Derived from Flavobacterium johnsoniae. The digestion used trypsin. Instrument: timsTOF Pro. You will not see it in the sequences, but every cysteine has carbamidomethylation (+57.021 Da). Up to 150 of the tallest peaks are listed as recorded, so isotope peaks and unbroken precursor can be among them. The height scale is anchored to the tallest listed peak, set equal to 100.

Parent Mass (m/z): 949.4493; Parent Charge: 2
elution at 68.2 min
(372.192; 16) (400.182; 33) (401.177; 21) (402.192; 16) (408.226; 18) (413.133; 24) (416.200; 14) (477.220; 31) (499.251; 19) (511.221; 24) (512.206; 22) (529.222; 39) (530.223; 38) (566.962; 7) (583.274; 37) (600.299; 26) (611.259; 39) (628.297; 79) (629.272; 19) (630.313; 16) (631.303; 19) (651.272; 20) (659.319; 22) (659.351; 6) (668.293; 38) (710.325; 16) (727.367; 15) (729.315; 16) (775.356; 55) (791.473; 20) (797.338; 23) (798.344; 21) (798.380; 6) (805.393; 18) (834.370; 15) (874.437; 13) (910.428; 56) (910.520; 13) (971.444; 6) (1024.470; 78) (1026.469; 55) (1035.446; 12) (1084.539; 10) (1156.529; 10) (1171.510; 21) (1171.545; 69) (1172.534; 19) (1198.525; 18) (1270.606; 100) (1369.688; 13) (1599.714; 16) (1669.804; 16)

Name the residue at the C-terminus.
Arginine, R.

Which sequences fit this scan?
EVANDVVFNLEYNSER, 99%

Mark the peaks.
VAND internal = 400.182; b5-H2O+ = 511.221; b5-NH3+ = 512.206; b5+ = 529.222; a6+ = 600.299; b6-NH3+ = 611.259; b6+ = 628.297; y5-NH3+ = 651.272; y5+ = 668.293; b7-NH3+ = 710.325; b7+ = 727.367; y6+ = 797.338; y6+ M+1 = 798.344; b8+ = 874.437; y7+ = 910.428; b9-NH3+ = 971.444; y8+ = 1024.470; b10-NH3+ = 1084.539; y9+ = 1171.545; y10+ = 1270.606; y11+ = 1369.688; y14+ = 1669.804

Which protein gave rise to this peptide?
DUF4290 domain-containing protein (BKM63_02035, A0A1J7CDW8), residues 8 to 23 (other genes whose proteins hold it: 1).

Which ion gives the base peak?
mz=1270.606; ion=y10+; description=the last 10 residues (VFNLEYNSER), charge 1+